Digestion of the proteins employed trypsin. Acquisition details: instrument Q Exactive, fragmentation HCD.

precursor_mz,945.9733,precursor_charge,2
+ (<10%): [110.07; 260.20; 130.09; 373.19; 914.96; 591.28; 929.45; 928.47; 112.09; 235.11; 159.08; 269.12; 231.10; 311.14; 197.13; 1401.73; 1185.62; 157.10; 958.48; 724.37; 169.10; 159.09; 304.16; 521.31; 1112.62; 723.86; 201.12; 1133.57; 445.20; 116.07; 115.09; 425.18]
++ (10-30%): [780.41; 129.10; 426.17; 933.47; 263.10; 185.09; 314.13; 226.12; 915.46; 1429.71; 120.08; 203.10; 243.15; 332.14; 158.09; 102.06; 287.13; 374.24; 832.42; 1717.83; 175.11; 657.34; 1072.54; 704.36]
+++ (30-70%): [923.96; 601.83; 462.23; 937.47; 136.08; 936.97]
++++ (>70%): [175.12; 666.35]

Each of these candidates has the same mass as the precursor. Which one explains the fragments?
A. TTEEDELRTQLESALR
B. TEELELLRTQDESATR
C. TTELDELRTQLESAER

Result: C, TTELDELRTQLESAER.

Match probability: 0.99
Peak assignments: y1 at 175.12 | y2 at 304.16 | y4 at 462.23 | y5 at 591.28 | y6 at 704.36 | y7 at 832.42 | y8 at 933.47 | y10(2+) at 601.83 | y11(2+) at 666.35 | y12(2+) at 723.86 | y13(2+) at 780.41 | b2 at 203.10 | b3 at 332.14 | b8 at 958.48 | b12 at 1429.71 | y1-17 at 158.09 | y2-17 at 287.13 | y4-17 at 445.20 | y8-18 at 915.46 | y9-17 at 1072.54 | y10-17 at 1185.62 | y11-18(2+) at 657.34 | b2-18 at 185.09 | b3-18 at 314.13 | a2 at 175.11 | a12 at 1401.73 | precursor-18(2+) at 936.97 | precursor-17(2+) at 937.47 | internal SA at 159.08 | internal TE at 231.10 | immonium E at 102.06 | immonium R-17 at 112.09 | y12(2+) 13C at 724.37